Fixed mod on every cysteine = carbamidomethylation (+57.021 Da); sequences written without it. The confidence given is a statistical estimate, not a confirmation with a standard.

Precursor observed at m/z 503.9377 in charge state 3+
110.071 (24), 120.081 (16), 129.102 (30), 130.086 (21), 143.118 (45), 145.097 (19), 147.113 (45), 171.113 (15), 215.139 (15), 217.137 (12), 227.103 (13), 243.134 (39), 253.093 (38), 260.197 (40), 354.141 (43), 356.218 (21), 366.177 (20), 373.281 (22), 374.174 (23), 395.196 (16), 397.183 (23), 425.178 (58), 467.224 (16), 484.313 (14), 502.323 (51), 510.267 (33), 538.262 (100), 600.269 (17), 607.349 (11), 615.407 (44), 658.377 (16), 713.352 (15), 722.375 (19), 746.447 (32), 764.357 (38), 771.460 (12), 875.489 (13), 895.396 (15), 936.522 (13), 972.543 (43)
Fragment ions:
* 110.071 = Imm-H
* 129.102 = y(1)-H2O
* 130.086 = y(1)-NH3
* 145.097 = a(2)
* 147.113 = y(1)
* 215.139 = internal IE-CO
* 227.103 = internal PE
* 243.134 = internal IE
* 253.093 = internal DH
* 260.197 = y(2)
* 354.141 = internal TDH
* 356.218 = internal IEI
* 366.177 = internal DHI
* 373.281 = y(3)
* 374.174 = internal EMI
* 397.183 = a(4)
* 425.178 = b(4)
* 467.224 = internal TDHI
* 484.313 = y(4)-H2O
* 502.323 = y(4)
* 510.267 = a(5)
* 538.262 = b(5)
* 600.269 = internal PEMIE
* 615.407 = y(5)
* 713.352 = internal PEMIEI
* 746.447 = y(6)
* 764.357 = b(7)
* 875.489 = y(7)
* 895.396 = b(8)
* 972.543 = y(8)
Proposed peptide: ATDHIPEMIEIIK (almost certain, 99%)
PTMs: none
Chemical formula: C67H112N16O21S
Error: +0.3 ppm
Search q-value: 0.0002
Order taken from the database: A1-H4

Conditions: Protein digestion was performed with trypsin. The peptide ions were fragmented by HCD; the mass spectrometer was Orbitrap Exploris 480.